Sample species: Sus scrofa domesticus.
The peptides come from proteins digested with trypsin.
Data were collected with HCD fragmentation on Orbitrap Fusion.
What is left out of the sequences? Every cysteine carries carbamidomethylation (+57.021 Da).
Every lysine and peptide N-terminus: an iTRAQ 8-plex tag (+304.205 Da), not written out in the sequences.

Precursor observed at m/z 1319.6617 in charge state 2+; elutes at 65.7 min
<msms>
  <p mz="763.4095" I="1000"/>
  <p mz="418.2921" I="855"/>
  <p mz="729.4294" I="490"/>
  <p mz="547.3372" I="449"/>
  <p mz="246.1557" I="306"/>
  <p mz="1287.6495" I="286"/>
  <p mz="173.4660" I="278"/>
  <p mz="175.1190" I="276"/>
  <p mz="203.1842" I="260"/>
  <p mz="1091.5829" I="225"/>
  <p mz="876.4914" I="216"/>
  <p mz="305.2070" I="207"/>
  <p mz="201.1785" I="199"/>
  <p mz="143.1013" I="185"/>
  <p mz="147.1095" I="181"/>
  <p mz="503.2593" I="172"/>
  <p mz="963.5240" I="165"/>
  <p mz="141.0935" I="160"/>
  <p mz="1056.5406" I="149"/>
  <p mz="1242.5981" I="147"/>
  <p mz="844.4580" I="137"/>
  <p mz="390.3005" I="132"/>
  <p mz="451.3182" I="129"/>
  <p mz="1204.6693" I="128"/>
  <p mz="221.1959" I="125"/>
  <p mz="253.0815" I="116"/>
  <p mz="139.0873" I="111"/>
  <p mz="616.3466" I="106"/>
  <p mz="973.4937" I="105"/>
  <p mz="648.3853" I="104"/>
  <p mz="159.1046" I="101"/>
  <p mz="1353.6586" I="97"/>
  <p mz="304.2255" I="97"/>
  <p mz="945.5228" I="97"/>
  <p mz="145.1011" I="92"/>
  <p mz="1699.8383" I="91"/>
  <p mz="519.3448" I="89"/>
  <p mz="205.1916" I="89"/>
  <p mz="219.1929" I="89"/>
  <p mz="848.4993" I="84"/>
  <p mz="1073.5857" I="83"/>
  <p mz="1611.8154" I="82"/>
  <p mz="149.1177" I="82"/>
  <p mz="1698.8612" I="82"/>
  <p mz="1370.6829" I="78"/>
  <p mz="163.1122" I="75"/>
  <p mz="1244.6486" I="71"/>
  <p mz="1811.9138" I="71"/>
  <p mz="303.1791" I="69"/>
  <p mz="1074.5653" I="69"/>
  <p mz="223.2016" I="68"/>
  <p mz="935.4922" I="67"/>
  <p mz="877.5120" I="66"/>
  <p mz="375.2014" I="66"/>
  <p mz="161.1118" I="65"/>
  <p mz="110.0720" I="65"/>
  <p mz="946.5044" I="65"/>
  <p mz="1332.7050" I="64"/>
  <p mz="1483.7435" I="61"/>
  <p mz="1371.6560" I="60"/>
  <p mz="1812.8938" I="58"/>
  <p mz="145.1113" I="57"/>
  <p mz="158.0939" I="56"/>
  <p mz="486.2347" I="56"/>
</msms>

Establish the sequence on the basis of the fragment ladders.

A neutral mass of 2637.309 Da follows from the precursor at m/z 1319.6617 with charge 2+.

y ladder from the C-terminus, baseline water + proton = 19.018:
y1 175.1190: +156.1012 = R
y2 246.1557: +71.0367 = A
y3 375.2014: +129.0457 = E
y4 503.2593: +128.0579 = Q
y5 616.3466: +113.0873 = L/I
y6 729.4294: +113.0828 = L/I
y7 844.4580: +115.0286 = D
y8 973.4937: +129.0357 = E
The last y ion falls 1664.82 short of MH+, which corresponds to an unread stretch

b ladder as read from the N-terminus, with a proton (1.007) as the base:
b1 418.2921: +417.2848 = L/I with the terminal +304.21
b2 547.3372: +129.0451 = E
b3 648.3853: +101.0481 = T
b4 763.4095: +115.0242 = D
b5 876.4914: +113.0819 = L/I
b6 963.5240: +87.0326 = S
b7 1091.5829: +128.0589 = Q
b8 1204.6693: +113.0864 = L/I

b 1204.6693 plus y 973.4937 differs from the neutral mass plus two protons by 461.16 = an unread stretch

These singly charged ions give only part of the sequence: LETDLSQL(461.16 Da)EDLLQEAR. Each L may be isoleucine.

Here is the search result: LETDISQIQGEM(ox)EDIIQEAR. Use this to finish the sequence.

461.16: QGEM(ox), 461.158 by calculation
Whole peptide: calculated 2637.311 Da, measured 2637.309.

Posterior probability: 99%
Annotation:
| m/z | ion |
|---|---|
| 158.0939 | y1-NH3 |
| 175.1190 | y1 |
| 246.1557 | y2 |
| 375.2014 | y3 |
| 390.3005 | a1 |
| 418.2921 | b1 |
| 486.2347 | y4-NH3 |
| 503.2593 | y4 |
| 519.3448 | a2 |
| 547.3372 | b2 |
| 616.3466 | y5 |
| 648.3853 | b3 |
| 729.4294 | y6 |
| 763.4095 | b4 |
| 844.4580 | y7 |
| 848.4993 | a5 |
| 876.4914 | b5 |
| 945.5228 | b6-H2O |
| 963.5240 | b6 |
| 973.4937 | y8 |
| 1073.5857 | b7-H2O |
| 1074.5653 | b7-NH3 |
| 1091.5829 | b7 |
| 1204.6693 | b8 |
| 1242.5981 | y11-CH4SO |
| 1332.7050 | b9 |
| 1483.7435 | y13-CH4SO |
| 1811.9138 | y16-CH4SO |